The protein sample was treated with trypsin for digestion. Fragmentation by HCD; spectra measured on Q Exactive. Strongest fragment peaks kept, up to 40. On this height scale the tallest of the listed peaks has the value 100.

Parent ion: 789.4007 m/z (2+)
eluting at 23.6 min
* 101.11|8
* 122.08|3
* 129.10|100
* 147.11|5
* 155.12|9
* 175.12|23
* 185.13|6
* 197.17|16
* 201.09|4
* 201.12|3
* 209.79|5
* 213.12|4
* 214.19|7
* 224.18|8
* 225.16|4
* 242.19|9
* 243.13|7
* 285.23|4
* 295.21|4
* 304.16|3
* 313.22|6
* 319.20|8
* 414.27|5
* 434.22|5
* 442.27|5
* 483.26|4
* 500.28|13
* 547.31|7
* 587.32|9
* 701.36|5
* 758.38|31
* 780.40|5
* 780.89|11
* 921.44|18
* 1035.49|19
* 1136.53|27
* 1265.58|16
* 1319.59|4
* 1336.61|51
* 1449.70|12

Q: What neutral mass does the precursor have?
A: A neutral mass of 1576.787 Da follows from (m/z − 1.00728) × 2.

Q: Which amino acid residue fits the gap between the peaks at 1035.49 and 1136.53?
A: With a residue mass of 101.05, threonine (T) matches the gap of 101.04.

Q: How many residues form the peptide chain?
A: The peptide is 14 residues long.

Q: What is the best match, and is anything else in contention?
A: KIAETNYGNSPVER, probability 99%

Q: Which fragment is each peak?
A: 101.11 = a1, 175.12 = y1, 185.13 = internal IA, 201.09 = internal AE, 214.19 = a2, 224.18 = b2-H2O, 225.16 = b2-NH3, 242.19 = b2, 285.23 = a3, 295.21 = b3-H2O, 304.16 = y2, 313.22 = b3, 414.27 = a4, 442.27 = b4, 483.26 = y4-NH3, 500.28 = y4, 587.32 = y5, 701.36 = y6, 758.38 = y7, 780.40 = p-H2O++, 780.89 = p-NH3++, 921.44 = y8, 1035.49 = y9, 1136.53 = y10, 1265.58 = y11, 1319.59 = y12-NH3, 1336.61 = y12, 1449.70 = y13

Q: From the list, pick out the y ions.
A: y1, y2, y4, y5, y6, y7, y8, y9, y10, y11, y12 and y13.